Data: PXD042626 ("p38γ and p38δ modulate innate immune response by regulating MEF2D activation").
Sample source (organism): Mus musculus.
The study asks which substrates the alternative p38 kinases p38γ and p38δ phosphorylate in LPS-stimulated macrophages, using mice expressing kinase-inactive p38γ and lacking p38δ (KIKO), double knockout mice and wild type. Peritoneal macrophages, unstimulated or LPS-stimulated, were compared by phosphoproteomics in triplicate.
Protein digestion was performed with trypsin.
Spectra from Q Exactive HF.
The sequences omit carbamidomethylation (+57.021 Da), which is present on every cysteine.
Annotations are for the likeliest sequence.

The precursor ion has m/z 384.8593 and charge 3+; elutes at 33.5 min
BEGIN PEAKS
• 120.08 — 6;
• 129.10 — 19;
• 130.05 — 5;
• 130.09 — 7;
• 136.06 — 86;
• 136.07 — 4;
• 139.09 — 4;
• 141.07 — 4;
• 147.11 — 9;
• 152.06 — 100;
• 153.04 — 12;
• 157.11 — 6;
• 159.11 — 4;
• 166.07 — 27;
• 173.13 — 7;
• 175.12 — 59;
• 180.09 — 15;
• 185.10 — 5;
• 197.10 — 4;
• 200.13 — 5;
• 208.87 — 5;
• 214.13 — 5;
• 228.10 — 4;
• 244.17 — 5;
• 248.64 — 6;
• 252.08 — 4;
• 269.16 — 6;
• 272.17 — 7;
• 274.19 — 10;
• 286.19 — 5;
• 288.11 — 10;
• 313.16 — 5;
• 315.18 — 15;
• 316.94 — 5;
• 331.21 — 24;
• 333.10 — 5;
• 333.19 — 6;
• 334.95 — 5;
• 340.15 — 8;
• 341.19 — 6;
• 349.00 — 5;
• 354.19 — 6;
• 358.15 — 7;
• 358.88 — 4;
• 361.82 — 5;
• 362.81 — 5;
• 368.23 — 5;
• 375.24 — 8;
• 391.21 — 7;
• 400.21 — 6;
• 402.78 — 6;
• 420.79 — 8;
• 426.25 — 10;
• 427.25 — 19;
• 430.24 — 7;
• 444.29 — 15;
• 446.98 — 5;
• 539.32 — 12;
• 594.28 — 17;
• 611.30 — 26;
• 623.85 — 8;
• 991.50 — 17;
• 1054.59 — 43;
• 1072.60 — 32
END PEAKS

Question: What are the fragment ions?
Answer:
- y1 +R, 175.12
- y2 +V, 274.19
- y3 +G, 331.21
- y4 +I, 444.29
- b2 +GR, 214.13
- b4 +RG, 427.25
- y1-H2O, 157.11
- b2-NH3, 197.10
- b5-H3PO4++, 248.64
- b6-H3PO4, 611.30
- b8-H3PO4++, 391.21

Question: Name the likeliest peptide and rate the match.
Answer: GRRGS(ph)DIGVR
Confidence in the match: 0.99
Other candidates: none